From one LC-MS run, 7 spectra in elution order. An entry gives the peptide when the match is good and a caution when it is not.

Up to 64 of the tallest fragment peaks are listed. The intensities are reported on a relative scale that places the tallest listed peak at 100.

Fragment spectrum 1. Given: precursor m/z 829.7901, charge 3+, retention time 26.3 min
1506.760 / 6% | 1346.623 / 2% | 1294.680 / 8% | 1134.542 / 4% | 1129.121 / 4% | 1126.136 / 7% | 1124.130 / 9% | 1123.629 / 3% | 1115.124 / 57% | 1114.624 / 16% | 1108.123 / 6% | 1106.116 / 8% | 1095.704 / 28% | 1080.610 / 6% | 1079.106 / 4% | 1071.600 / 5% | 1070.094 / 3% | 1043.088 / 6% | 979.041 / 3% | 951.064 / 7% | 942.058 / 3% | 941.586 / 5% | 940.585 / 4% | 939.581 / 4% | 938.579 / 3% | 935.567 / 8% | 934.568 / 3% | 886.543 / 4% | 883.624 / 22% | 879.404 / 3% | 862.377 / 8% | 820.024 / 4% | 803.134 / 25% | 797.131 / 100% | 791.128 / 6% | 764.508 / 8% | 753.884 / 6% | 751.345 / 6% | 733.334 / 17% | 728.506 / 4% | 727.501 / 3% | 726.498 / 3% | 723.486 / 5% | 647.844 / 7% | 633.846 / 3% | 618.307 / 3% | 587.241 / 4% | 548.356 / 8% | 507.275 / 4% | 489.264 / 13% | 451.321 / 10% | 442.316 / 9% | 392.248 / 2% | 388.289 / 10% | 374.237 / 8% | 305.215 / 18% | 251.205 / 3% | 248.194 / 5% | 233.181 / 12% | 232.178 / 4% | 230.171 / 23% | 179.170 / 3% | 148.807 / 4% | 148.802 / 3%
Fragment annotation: 305.22: intact tag, 442.32: y2^2, 451.32: y1, 489.26: b2-H3PO4, 548.36: y4^2, 587.24: b2, 618.31: b3-H3PO4, 647.84: b6-H3PO4^2, 733.33: b4-H3PO4, 753.88: b8-H3PO4^2, 764.51: y5^2, 797.13: p-H3PO4^3, 820.02: y6-H2O^2, 862.38: b5-H3PO4, 883.62: y2, 886.54: y7^2, 942.06: y8-H2O^2, 951.06: y8^2, 1095.70: y4, 1294.68: b6-H3PO4, 1506.76: b8-H3PO4
Sequence: (+304.21)-S(+79.97)DEDEK(+304.21)PDK(+304.21)K(+304.21) (confident)
Mods: a TMTpro tag on the N-terminus, phosphorylation on S1, a TMTpro tag on K6, a TMTpro tag on K9 and a TMTpro tag on K10
Molecular formula: C80[13C]28H180N17[15N]8O37P
Theoretical neutral mass: 2486.3412 Da
Explained intensity: 49%
Order not fixed by the main ion series: S1-D2, D4-E5, P7-D8

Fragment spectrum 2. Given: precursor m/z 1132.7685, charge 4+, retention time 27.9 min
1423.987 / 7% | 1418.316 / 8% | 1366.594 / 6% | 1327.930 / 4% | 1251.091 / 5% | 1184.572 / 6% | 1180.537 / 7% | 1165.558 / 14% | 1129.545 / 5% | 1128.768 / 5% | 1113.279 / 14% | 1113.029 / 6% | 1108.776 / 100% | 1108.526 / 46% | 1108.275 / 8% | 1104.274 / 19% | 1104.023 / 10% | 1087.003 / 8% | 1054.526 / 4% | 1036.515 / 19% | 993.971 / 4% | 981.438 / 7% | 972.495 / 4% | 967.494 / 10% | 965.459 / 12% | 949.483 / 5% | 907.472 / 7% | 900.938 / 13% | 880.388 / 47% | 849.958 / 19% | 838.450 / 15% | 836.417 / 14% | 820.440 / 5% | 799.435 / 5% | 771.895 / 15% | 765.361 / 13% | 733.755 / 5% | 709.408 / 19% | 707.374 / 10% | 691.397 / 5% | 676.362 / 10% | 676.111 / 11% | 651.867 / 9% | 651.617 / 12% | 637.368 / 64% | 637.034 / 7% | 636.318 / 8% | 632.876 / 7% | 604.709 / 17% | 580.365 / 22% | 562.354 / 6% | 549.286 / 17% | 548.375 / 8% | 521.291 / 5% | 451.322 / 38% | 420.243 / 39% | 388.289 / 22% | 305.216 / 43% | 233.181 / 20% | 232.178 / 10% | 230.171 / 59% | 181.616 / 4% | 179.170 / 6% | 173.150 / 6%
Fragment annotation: 305.22: intact tag, 420.24: b1, 451.32: y1, 521.29: a2, 549.29: b2, 562.35: y2-H2O, 580.37: y2, 636.32: b3, 691.40: y3-H2O, 707.37: b7^2, 709.41: y3, 765.36: b4, 771.90: b8^2, 799.44: y8-H3PO4^2, 820.44: y4-H2O, 836.42: b9^2, 838.45: y4, 849.96: y9-H3PO4^2, 880.39: b5, 900.94: b10^2, 907.47: y10-H3PO4^2, 949.48: y5-H2O, 965.46: b11^2, 967.49: y5, 981.44: b6, 993.97: b12^2, 1036.52: y6-H3PO4, 1087.00: b14^2, 1108.28: p-H3PO4^4, 1129.55: y14-H3PO4^2, 1165.56: y7-H3PO4, 1251.09: y17-H3PO4^2, 1366.59: b19^2
Sequence: (+304.21)-DESEDTK(+304.21)EEEEGGEGEEEDTK(+304.21)ES(+79.97)EEEEK(+304.21) (fairly confident); else (+304.21)-DESEDTK(+304.21)EEEEGGEGEEEDT(+79.97)K(+304.21)ESEEEEK(+304.21) (doubtful)
Same sequence; the site is what is uncertain.
Mods: a TMTpro tag on the N-terminus, a TMTpro tag on K7, a TMTpro tag on K21, phosphorylation on S23 and a TMTpro tag on K28
Molecular formula: C157[13C]28H292N35[15N]8O84P
Theoretical neutral mass: 4527.0339 Da
Explained intensity: 47%
Order not fixed by the main ion series: G13-E14, G15-D19, T20-S23

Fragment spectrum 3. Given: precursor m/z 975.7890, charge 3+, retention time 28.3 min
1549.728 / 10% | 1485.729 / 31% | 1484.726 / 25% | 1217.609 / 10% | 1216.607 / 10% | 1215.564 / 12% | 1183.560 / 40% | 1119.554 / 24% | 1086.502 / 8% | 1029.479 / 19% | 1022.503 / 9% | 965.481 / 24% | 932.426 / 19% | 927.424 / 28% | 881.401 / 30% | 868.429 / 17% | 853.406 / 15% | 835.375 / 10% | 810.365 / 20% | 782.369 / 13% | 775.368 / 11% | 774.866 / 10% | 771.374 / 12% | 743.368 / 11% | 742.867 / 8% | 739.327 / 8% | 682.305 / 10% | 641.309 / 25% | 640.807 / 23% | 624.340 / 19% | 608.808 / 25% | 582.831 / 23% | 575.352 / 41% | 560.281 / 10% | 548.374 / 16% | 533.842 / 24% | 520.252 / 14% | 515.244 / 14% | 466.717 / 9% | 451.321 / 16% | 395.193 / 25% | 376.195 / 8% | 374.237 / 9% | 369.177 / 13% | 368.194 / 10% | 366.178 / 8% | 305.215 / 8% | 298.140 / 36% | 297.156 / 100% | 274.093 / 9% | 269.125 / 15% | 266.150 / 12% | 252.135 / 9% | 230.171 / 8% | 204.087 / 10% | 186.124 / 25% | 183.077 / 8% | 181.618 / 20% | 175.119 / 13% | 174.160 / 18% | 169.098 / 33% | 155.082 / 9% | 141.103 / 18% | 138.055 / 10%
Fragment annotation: 175.12: y1, 183.08: b2-H2O, 252.14: internal GPP, 266.15: internal PPA, 269.13: internal PGGG, 297.16: internal PAQ, 298.14: b3, 366.18: internal PGGGP, 368.19: internal APAQ, 369.18: b4, 376.20: y3, 395.19: internal PPAE, 466.72: y8^2, 515.24: y9^2, 560.28: y5-CH4SO, 608.81: y12-CH4SO^2, 640.81: y12^2, 641.31: y12^2 13C, 742.87: y16-CH4SO^2, 743.37: y16-CH4SO^2 13C, 771.37: y7-CH4SO, 774.87: y16^2, 775.37: y16^2 13C, 835.38: y7, 868.43: y8-CH4SO, 932.43: y8, 965.48: y9-CH4SO, 1022.50: y10-CH4SO, 1029.48: y9, 1086.50: y10, 1119.55: y11-CH4SO, 1183.56: y11, 1216.61: y12-CH4SO, 1217.61: y12-CH4SO 13C, 1484.73: y16-CH4SO, 1485.73: y16-CH4SO 13C
Sequence: (+42.01)-SAPAQPPAEGTEGAAPGGGPPGPPPNM(+15.99)TSNR (fairly confident)
Mods: acetylation on the N-terminus and oxidation on M27
Molecular formula: C122H189N37O45S
Theoretical neutral mass: 2924.3359 Da
Explained intensity: 58%
Order not fixed by the main ion series: S1-P3, Q5-A15, P16-G19, P25-T28, S29-N30

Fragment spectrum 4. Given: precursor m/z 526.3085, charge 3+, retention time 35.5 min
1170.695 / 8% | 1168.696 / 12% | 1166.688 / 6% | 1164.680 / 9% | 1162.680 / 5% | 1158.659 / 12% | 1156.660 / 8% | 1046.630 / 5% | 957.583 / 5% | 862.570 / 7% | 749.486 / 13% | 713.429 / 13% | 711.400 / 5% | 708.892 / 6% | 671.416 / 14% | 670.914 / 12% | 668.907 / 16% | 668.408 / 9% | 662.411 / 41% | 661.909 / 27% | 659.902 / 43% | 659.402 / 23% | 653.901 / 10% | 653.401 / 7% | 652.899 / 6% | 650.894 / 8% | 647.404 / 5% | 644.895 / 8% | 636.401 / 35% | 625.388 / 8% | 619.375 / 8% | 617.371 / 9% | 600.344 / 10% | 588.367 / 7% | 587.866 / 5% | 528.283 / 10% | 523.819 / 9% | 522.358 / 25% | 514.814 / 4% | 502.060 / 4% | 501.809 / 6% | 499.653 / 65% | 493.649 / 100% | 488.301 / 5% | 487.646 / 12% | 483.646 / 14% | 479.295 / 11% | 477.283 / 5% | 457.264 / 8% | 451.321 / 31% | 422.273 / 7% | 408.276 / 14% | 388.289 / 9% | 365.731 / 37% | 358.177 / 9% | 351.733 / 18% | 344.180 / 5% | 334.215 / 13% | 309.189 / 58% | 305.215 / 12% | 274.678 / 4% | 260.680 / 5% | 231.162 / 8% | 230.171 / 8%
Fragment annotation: 231.16: b1^2, 274.68: b2^2, 305.22: intact tag, 309.19: b3-H3PO4^2, 358.18: b3^2, 365.73: b4-H3PO4^2, 422.27: b5-H3PO4^2, 451.32: y1, 479.30: b6-H3PO4^2, 493.65: p-H3PO4^3, 514.81: b7-H3PO4^2, 522.36: y2, 528.28: b6^2, 617.37: b3-H3PO4, 619.38: y3-NH3, 636.40: y3, 749.49: y4, 862.57: y5, 957.58: b6-H3PO4
Sequence: (+304.21)-RSS(+79.97)LLNAK(+304.21) (fairly confident); else (+304.21)-RS(+79.97)SLLNAK(+304.21) (doubtful)
Same sequence; the site is what is uncertain.
Mods: a TMTpro tag on the N-terminus, phosphorylation on S3 and a TMTpro tag on K8
Molecular formula: C53[13C]14H120N15[15N]4O21P
Theoretical neutral mass: 1575.8995 Da
Explained intensity: 42%
Order not fixed by the main ion series: none

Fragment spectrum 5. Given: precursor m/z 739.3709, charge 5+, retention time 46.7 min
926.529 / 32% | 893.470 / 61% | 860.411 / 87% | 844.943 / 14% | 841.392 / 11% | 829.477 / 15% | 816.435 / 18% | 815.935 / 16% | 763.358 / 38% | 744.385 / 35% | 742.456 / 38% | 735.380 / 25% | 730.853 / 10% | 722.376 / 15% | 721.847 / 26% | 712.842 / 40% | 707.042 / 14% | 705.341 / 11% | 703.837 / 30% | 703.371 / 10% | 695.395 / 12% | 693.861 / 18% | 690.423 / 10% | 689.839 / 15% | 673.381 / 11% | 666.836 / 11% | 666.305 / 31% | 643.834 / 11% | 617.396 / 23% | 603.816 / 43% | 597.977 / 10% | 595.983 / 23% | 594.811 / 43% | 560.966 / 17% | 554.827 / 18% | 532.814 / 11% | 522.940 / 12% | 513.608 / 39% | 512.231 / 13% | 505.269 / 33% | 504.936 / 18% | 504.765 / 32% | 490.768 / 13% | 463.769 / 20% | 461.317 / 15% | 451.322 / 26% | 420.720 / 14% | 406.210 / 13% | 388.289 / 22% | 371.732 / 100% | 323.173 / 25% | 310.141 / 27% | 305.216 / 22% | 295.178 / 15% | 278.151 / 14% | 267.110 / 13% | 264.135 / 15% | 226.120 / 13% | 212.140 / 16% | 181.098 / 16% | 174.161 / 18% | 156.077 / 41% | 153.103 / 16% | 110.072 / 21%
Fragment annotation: 110.07: imm(H), 156.08: y1, 226.12: internal PQ, 267.11: y2-NH3, 305.22: intact tag, 310.14: internal PPD, 323.17: internal PPQ, 371.73: b4-H3PO4^2, 420.72: b4^2, 461.32: b1, 504.77: b6^2, 505.27: b6^2 13C, 512.23: y4, 594.81: b8-H3PO4^2, 595.98: y14^3, 617.40: internal PSK(+304.21), 666.31: y6, 693.86: b10-H3PO4^2, 703.37: y17^3, 742.46: b4-H3PO4, 744.39: b11-H3PO4^2, 763.36: y7, 829.48: internal PDPSK(+304.21), 844.94: y13^2, 860.41: y8, 893.47: y14^2, 926.53: internal PPDPSK(+304.21)
Sequence: (+304.21)-RPTT(+79.97)PAPT(+79.97)PTTPPQPPDPSK(+304.21)PPPGPMQH (tentative); else (+304.21)-RPTT(+79.97)PAPTPT(+79.97)TPPQPPDPSK(+304.21)PPPGPMQH (doubtful); else (+304.21)-RPTT(+79.97)PAPTPTT(+79.97)PPQPPDPSK(+304.21)PPPGPMQH (doubtful)
Same sequence; the site is what is uncertain.

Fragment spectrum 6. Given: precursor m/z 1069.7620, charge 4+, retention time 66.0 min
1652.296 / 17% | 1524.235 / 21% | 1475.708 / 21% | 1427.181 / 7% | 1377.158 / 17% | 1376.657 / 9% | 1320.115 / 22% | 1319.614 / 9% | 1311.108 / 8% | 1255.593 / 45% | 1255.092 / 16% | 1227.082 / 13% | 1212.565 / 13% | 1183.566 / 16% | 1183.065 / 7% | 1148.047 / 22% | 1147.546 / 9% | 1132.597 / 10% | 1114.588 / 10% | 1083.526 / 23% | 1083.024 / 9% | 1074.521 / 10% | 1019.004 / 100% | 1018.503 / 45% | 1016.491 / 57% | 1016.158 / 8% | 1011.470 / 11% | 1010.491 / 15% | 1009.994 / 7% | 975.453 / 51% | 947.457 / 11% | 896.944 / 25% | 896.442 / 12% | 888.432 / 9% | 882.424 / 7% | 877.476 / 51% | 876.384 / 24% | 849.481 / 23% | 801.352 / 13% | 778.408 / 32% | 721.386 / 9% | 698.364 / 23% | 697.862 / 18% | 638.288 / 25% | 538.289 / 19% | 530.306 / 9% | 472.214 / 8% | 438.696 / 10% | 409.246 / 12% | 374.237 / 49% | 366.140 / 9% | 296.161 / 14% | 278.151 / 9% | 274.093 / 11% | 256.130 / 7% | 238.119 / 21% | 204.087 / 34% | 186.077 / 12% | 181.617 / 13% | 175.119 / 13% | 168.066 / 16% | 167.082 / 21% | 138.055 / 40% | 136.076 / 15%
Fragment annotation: 136.08: imm(Y), 175.12: y1, 238.12: internal PSA-H2O, 256.13: internal PSA, 278.15: internal PPT-H2O, 296.16: internal PPT, 409.25: internal PPTL, 472.21: b1, 530.31: y4, 538.29: internal PPTLE, 638.29: b3-H2O, 697.86: y13^2, 698.36: y13^2 13C, 721.39: b4-H3PO4, 778.41: b5-H3PO4, 801.35: b4-H2O, 876.38: b5, 877.48: b6-H3PO4, 896.44: y18^2, 896.94: y18^2 13C, 947.46: a6, 975.45: b6, 1009.99: y20-NH3^2, 1010.49: y20-NH3^2 13C, 1016.16: y30^3, 1018.50: y20^2, 1019.00: y20^2 13C, 1074.52: y21-NH3^2, 1083.02: y21^2, 1083.53: y21^2 13C, 1132.60: b9-H3PO4, 1147.55: y22^2, 1148.05: y22^2 13C, 1183.07: y23^2, 1183.57: y23^2 13C, 1212.57: b9-H2O, 1255.09: y25^2, 1255.59: y25^2 13C, 1311.11: y26-NH3^2, 1319.61: y26^2, 1320.12: y26^2 13C
Sequence: (+304.21)-S(+79.97)PSYGVPSAPPTLEGSAEEPFPGGGEGPRPGPSSEQLNR (fairly confident)
Mods: a TMTpro tag on the N-terminus and phosphorylation on S1
Molecular formula: C176[13C]7H281N48[15N]2O66P
Theoretical neutral mass: 4275.0082 Da
Explained intensity: 65%
Order not fixed by the main ion series: P2-G5, P7-A9, P10-L13, G15-S16, P20-F21, P22-E26, G27-E35, Q36-N38

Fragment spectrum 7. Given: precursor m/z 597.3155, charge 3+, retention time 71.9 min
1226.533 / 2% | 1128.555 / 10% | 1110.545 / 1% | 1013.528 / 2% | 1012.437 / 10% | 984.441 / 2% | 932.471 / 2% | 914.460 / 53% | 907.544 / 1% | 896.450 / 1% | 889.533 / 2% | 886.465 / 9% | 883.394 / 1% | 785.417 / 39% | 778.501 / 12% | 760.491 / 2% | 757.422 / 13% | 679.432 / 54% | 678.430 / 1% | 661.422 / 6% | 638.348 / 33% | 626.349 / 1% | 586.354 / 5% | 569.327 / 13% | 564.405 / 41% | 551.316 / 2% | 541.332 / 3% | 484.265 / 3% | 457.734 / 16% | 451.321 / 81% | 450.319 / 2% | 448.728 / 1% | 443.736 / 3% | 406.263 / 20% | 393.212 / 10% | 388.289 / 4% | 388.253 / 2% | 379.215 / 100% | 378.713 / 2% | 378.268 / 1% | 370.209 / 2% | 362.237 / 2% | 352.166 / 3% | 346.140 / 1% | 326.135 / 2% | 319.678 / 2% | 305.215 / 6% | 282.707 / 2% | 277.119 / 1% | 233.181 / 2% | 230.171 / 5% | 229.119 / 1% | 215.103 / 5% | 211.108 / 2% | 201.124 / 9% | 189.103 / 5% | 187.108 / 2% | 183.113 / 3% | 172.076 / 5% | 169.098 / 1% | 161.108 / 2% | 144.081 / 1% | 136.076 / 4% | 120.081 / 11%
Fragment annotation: 120.08: imm(F), 136.08: imm(Y), 187.11: internal VD-CO, 201.12: internal EV-CO, 211.11: internal EV-H2O, 215.10: internal VD, 229.12: internal EV, 277.12: internal FE, 282.71: y2^2, 305.22: intact tag, 378.27: a1, 406.26: b1, 451.32: y1, 541.33: a2, 551.32: b2-H2O, 564.41: y2, 569.33: b2, 638.35: b3-H3PO4, 661.42: y3-H2O, 679.43: y3, 760.49: y4-H2O, 778.50: y4, 785.42: b4-H3PO4, 883.39: b4, 889.53: y5-H2O, 907.54: y5, 914.46: b5-H3PO4, 984.44: a5, 1012.44: b5, 1013.53: b6-H3PO4, 1128.56: b7-H3PO4, 1226.53: b7
Sequence: (+304.21)-TYS(+79.97)FEVDLK(+304.21) (confident)
Mods: a TMTpro tag on the N-terminus, phosphorylation on S3 and a TMTpro tag on K9
Molecular formula: C67[13C]14H127N12[15N]4O26P
Theoretical neutral mass: 1788.9196 Da
Explained intensity: 67%
Order not fixed by the main ion series: S3-F4

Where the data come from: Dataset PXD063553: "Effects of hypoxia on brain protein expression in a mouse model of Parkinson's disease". Sample organism: Mus musculus. Substantia nigra lysed in urea/SDS EPPS buffer, reduced, alkylated, SP3 cleanup, Lys-C/trypsin digestion, TMTpro labelling and pooling; Fe-NTA phosphopeptide enrichment, flow-through for total proteome with basic reversed-phase fractionation; Orbitrap Fusion Lumos/Eclipse LC-MS/MS. Sample details: strain: C57BL/6J; material: substantia nigra; extract: phosphopeptide enrichment (Fe-NTA); method: TMTpro multiplex, Orbitrap LC-MS/MS; mixed conditions: alpha-synuclein monomer or preformed fibril injection, normoxia (21% oxygen) or hypoxia (11% oxygen). The enzyme used for digestion was trypsin. The method of fragmentation was HCD.